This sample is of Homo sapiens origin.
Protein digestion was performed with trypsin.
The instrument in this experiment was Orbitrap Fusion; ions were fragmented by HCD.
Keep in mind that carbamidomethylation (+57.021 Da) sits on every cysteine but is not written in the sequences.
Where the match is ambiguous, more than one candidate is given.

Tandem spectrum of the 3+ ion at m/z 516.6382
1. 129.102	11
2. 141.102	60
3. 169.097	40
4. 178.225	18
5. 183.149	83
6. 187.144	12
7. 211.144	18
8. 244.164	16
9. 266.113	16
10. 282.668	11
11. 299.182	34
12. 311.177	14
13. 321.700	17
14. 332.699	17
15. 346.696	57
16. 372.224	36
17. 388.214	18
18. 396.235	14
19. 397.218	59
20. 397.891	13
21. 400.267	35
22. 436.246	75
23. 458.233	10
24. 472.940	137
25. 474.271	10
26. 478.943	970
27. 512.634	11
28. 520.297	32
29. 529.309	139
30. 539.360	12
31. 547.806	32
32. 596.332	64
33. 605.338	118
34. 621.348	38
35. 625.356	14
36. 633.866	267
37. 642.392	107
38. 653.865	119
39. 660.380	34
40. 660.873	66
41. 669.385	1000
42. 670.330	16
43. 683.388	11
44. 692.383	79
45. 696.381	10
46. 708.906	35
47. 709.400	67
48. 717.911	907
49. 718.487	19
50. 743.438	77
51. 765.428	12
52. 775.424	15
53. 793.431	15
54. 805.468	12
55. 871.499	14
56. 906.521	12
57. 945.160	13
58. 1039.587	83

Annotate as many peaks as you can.
244.164 y2, 400.267 y3, 529.309 y4, 642.392 y5, 321.700 y5 2+, 743.438 y6, 372.224 y6 2+, 871.499 y8, 1039.587 y10, 520.297 y10 2+, 633.866 y12 2+, 669.385 y13 2+, 717.911 y14 2+, 478.943 y14 3+, 211.144 b2, 805.468 b9, 906.521 b10, 129.102 y1-H2O, 660.873 y13-NH3 2+, 708.906 y14-H2O 2+, 709.400 y14-NH3 2+, 660.380 b7-NH3, 183.149 a2, 141.102 internal PA-CO, 169.097 internal PA, 299.182 internal AAR, 396.235 internal PAAR

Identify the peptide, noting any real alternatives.
LPAARPAGATLERPK
Conf.: 0.99